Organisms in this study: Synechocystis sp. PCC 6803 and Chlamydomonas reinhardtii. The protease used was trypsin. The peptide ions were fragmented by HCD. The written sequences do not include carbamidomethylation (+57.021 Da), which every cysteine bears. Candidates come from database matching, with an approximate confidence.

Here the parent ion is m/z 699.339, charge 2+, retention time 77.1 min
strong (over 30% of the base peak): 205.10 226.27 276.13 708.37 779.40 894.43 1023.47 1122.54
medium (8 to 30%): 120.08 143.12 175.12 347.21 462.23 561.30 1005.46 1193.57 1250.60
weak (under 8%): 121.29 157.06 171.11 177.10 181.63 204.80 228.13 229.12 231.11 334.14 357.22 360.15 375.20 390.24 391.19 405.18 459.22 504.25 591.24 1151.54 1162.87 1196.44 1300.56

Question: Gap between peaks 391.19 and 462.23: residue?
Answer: gap=71.04; residue=alanine (A); residue mass=71.04

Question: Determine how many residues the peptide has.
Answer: Length: 13 residues.

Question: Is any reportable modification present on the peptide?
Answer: Negative.

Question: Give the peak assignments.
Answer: y1 +R = 175.12, y3 +TD = 391.19, y4 +A = 462.23, y5 +V = 561.30, y6 +F = 708.37, y7 +A = 779.40, y8 +D = 894.43, y9 +E = 1023.47, y10 +V = 1122.54, y11 +A = 1193.57, y12 +G = 1250.60, b2 +FG = 205.10, b3 +A = 276.13, b4 +V = 375.20, b5 +E = 504.25, y9-H2O = 1005.46, a2 = 177.10, a4 = 347.21, int(AV-CO) = 143.12, int(AV) = 171.11, int(GAV) = 228.13, int(VE) = 229.12, int(DAF) = 334.14, imm(F) = 120.08

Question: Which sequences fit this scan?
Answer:
* FGAVEDAFVATDR [confident]

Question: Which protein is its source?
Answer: RRM domain-containing protein (CHLRE_09g392350v5, A0A2K3DDE6, Chlamydomonas reinhardtii), residues 26 to 38.

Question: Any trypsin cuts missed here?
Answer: No missed cleavages.

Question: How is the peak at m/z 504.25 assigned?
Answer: The peak at m/z 504.25 is b5: the first 5 residues (FGAVE), charge 1+.

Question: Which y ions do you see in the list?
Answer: y1, y3, y4, y5, y6, y7, y8, y9, y10, y11 and y12.